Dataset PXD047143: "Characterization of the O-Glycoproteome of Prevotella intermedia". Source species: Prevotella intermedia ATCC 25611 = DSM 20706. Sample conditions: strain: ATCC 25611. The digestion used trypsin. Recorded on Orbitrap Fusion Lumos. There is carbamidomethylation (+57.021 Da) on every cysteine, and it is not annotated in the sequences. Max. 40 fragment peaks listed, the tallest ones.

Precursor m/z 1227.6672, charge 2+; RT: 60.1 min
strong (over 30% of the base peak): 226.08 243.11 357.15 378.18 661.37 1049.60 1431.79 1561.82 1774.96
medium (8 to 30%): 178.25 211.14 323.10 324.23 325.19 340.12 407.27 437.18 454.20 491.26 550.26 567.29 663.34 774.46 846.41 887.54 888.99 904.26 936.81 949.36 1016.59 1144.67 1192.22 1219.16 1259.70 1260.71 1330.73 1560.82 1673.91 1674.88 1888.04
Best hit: NQNPIITLETADKQ(deam)LLGLICAK
Reliability: good, 95%
Competing matches: none close
Chemical formula: C107H184N28O35S
Calculated mass: 2453.3200 Da
Bond coverage: 17 of 21
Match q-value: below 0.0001
Protein: Large ribosomal subunit protein uL6 (rplF, A0A2A6EDS4)
Location: 134-155
Species: Prevotella intermedia
Peaks accounted for: 211.14 is PI internal | 226.08 is b2-17 | 243.11 is b2 | 324.23 is PII internal | 325.19 is NPI internal | 340.12 is b3-17 | 357.15 is b3 | 378.18 is y3 | 437.18 is b4-17 | 454.20 is b4 | 491.26 is y4 | 550.26 is b5-17 | 567.29 is b5 | 661.37 is y6 | 663.34 is b6-17 | 774.46 is y7 | 887.54 is y8 | 1016.59 is y9 | 1049.60 is y19^2 | 1144.67 is y10 | 1219.16 is parent-17^2 | 1259.70 is y11 | 1260.71 is y11 13C | 1330.73 is y12 | 1431.79 is y13 | 1560.82 is y14 | 1561.82 is y14 13C | 1673.91 is y15 | 1774.96 is y16 | 1888.04 is y17